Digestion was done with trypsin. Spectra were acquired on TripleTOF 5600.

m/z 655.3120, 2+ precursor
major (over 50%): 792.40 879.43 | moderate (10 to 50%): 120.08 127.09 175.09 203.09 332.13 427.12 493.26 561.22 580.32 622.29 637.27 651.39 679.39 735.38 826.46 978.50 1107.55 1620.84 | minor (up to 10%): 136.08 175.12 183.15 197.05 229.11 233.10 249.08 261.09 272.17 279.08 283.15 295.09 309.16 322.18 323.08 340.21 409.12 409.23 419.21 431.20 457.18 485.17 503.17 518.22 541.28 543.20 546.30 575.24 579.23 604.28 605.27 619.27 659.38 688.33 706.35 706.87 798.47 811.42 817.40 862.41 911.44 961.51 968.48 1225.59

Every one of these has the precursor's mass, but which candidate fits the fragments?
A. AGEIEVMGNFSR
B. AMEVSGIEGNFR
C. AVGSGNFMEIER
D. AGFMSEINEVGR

B, i.e. AMEVSGIEGNFR.

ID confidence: firm, 99%
Annotation:
| m/z | ion |
|---|---|
| 175.12 | y1 |
| 322.18 | y2 |
| 493.26 | y4 |
| 622.29 | y5 |
| 735.38 | y6 |
| 792.40 | y7 |
| 879.43 | y8 |
| 978.50 | y9 |
| 1107.55 | y10 |
| 203.09 | b2 |
| 332.13 | b3 |
| 431.20 | b4 |
| 518.22 | b5 |
| 575.24 | b6 |
| 688.33 | b7 |
| 419.21 | y3-NH3 |
| 604.28 | y5-H2O |
| 605.27 | y5-NH3 |
| 862.41 | y8-NH3 |
| 175.09 | a2 |
| 261.09 | int(ME) |
| 120.08 | imm F |